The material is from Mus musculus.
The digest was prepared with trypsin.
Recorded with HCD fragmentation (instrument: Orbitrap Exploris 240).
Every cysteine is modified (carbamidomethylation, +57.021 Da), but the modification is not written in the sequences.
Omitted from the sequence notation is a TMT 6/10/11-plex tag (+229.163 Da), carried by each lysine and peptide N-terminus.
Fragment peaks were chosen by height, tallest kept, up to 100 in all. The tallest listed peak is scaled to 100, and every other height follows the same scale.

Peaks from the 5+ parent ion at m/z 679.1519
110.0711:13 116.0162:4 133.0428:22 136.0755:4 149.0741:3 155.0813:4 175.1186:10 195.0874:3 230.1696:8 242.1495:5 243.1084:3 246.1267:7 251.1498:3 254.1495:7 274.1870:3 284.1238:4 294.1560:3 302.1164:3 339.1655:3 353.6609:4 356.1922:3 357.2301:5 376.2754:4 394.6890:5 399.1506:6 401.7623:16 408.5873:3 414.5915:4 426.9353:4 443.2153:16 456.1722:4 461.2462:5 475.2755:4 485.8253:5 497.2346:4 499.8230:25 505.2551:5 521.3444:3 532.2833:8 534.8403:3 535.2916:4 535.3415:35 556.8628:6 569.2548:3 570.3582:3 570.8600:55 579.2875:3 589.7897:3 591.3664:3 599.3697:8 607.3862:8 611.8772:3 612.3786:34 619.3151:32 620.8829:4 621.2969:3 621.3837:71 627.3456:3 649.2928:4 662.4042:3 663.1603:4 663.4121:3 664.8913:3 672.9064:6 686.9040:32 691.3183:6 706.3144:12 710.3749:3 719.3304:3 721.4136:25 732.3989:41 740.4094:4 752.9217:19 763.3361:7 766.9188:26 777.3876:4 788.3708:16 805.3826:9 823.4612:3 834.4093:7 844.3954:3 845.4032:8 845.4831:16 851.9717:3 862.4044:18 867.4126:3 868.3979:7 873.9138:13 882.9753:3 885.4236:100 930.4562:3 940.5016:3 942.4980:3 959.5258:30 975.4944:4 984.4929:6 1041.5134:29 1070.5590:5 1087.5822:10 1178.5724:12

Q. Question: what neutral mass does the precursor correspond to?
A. Taking the proton mass 1.00728 off the m/z and then multiplying by 5 gives 3390.723 Da.

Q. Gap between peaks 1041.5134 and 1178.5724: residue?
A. Delta = 137.0590; match: histidine (H) (residue mass 137.0589).

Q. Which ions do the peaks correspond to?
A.
y1 +R	175.1186
y2 +V	274.1870
y4 +CA	505.2551
y6 +GE	691.3183
y7 +P	788.3708
y7++	394.6890
y8 +P	885.4236
y8++	443.2153
y9 +V	984.4929
y10 +G	1041.5134
y11 +H	1178.5724
y11++	589.7897
y16++	845.4032
y17++ +G	873.9138
y18++ +I	930.4562
b4++	401.7623
b6++ +PV	499.8230
b7++ +A	535.3415
b8++ +A	570.8600
b9++ +T	621.3837
b10++ +M	686.9040
b11++ +C	766.9188
b12++ +I	823.4612
b13++ +G	851.9717
y8-H2O	867.4126
y8-NH3	868.3979
b9-H2O++	612.3786
GP internal	155.0813
HG internal	195.0874
VAA internal	242.1495
LH internal	251.1498
GVP internal	254.1495
GPE internal	284.1238
HGV internal	294.1560
PEGD internal	399.1506
SGKP internal	599.3697
PEGDLH internal	649.2928
immonium H	110.0711
immonium C(cam)	133.0428
intact tag	230.1696

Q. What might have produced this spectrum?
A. ASGKPVAATMCIGPEGDLHGVPPGECAVR
Posterior probability: 99%